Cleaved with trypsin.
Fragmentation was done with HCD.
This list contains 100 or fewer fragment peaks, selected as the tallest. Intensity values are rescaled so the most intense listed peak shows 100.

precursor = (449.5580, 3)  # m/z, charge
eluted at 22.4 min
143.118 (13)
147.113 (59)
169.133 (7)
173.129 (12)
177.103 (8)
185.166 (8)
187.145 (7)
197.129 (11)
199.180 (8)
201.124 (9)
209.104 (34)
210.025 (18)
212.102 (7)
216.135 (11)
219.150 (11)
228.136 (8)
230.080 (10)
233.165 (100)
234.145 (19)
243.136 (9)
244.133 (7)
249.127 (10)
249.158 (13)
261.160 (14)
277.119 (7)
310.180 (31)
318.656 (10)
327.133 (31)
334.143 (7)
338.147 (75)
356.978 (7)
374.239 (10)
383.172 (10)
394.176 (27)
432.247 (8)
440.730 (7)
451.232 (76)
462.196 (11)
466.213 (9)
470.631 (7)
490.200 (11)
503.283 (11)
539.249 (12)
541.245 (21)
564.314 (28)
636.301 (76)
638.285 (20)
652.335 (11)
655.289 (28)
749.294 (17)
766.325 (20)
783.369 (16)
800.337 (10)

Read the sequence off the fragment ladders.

Neutral precursor mass: 1345.652 Da, from m/z 449.5580 at charge 3+.

For the y series, read from the C-terminus and start from water plus a proton (19.018):
y1 147.113: +128.095 = K
y2 234.145: +87.032 = S
y3 394.176: +160.031 = C(+57.02)
y4 541.245: +147.069 = F
y5 655.289: +114.044 = N
Gap from the last y ion to MH+: 691.37 = residues left unassigned

b ions in order from the N-terminus, measured from a proton (1.007):
b2 209.104: +208.097 = perhaps A + H (order unknown)
b3 338.147: +129.043 = E
b4 451.232: +113.085 = L/I
b5 564.314: +113.082 = L/I

The complement of y 655.289 lies 128.06 from b 564.314: Q

Together the steps give <208.097>ELLQNFC[Carbamidomethyl]SK, with each open stretch written as its mass. Read L as L or I.

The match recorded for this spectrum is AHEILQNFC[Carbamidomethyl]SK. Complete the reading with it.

208.097 Da is AH, whose residues add up to 208.096.
The peptide's calculated mass is 1345.645 Da.

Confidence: firm, 99%
Assigned peaks: 451.232: b4, 338.147: b3, 147.113: y1, 209.104: b2, 564.314: b5, 655.289: y5, 394.176: y3, 541.245: y4, 766.325: y6-NH3, 234.145: y2, 216.135: y2-H2O, 383.172: y6-H2O++